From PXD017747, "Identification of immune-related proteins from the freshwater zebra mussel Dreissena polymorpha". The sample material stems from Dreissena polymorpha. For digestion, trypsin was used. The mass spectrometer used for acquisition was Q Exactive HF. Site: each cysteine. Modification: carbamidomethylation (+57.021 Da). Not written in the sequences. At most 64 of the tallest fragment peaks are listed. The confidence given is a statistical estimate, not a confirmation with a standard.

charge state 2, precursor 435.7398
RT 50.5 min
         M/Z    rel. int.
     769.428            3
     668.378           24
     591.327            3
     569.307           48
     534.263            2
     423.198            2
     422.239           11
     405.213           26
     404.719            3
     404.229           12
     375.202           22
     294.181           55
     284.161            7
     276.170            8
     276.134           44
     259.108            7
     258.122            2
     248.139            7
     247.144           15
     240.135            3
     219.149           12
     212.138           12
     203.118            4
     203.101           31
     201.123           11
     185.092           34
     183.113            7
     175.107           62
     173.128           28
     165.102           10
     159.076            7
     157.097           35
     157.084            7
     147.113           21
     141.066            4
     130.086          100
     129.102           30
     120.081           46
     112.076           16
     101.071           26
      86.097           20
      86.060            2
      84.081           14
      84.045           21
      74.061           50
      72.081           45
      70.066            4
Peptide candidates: {"TTVFQFK": "99%"}
Formula: C42H63N9O11
Cleavages seen: 6 of 6
Precursor neutral mass: 869.465 Da
Order taken from the database: none
Ion assignments:
| m/z | ion |
|---|---|
| 147.113 | y1 |
| 294.181 | y2 |
| 422.239 | y3 |
| 569.307 | y4 |
| 668.378 | y5 |
| 769.428 | y6 |
| 203.101 | b2 |
| 129.102 | y1-H2O |
| 130.086 | y1-NH3 |
| 276.170 | y2-H2O |
| 404.229 | y3-H2O |
| 405.213 | y3-NH3 |
| 185.092 | b2-H2O |
| 284.161 | b3-H2O |
| 74.061 | a1 |
| 175.107 | a2 |
| 173.128 | TV-CO internal |
| 183.113 | TV-H2O internal |
| 201.123 | TV internal |
| 219.149 | VF-CO internal |
| 247.144 | VF internal |
| 248.139 | FQ-CO internal |
| 276.134 | FQ internal |
| 375.202 | VFQ internal |
| 72.081 | imm. V |
| 84.045 | imm. Q-NH3 |
| 84.081 | imm. K-NH3 |
| 101.071 | imm. Q |
| 120.081 | imm. F |